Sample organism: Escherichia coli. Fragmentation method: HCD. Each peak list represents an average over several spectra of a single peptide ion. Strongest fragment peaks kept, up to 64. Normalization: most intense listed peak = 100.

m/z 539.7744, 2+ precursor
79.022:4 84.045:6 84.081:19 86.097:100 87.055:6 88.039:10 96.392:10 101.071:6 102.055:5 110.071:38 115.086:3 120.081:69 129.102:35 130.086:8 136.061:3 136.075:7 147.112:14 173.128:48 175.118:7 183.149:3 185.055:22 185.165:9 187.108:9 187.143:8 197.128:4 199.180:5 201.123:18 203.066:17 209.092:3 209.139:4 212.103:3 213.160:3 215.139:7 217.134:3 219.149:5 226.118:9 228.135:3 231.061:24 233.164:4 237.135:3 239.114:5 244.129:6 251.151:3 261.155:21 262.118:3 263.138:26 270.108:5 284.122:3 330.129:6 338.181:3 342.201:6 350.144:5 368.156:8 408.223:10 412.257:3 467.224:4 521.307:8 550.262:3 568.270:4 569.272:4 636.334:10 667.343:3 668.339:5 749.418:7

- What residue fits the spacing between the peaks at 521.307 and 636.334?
  Measured gap 115.027 versus residue mass 115.027: a match to aspartate (D).

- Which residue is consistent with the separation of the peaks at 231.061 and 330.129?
  It works out to 99.068, which fits valine (V) (residue mass 99.068).

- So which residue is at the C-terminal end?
  K, lysine.

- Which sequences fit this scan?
  DDVIDLFNK
Certainty: 0.99
Alternatives: none in contention

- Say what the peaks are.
  K-NH3 immonium at 84.081, L/I immonium at 86.097, N immonium at 87.055, a1 at 88.039, F immonium at 120.081, y1-H2O at 129.102, y1-NH3 at 130.086, y1 at 147.112, int VI-CO at 185.165, a2 at 203.066, int VI at 213.160, b2 at 231.061, y2-NH3 at 244.129, y2 at 261.155, int FN at 262.118, b3 at 330.129, int IDL at 342.201, y3 at 408.223, y4 at 521.307, y5 at 636.334, y6 at 749.418

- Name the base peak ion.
  m/z 86.097 is labelled L/I immonium, which refers to the immonium ion of leucine or isoleucine.

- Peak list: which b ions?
  b2 and b3.

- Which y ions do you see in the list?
  y1, y2, y3, y4, y5 and y6.

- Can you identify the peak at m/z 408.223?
  m/z 408.223 is labelled y3, which refers to the last 3 residues (FNK), charge 1+.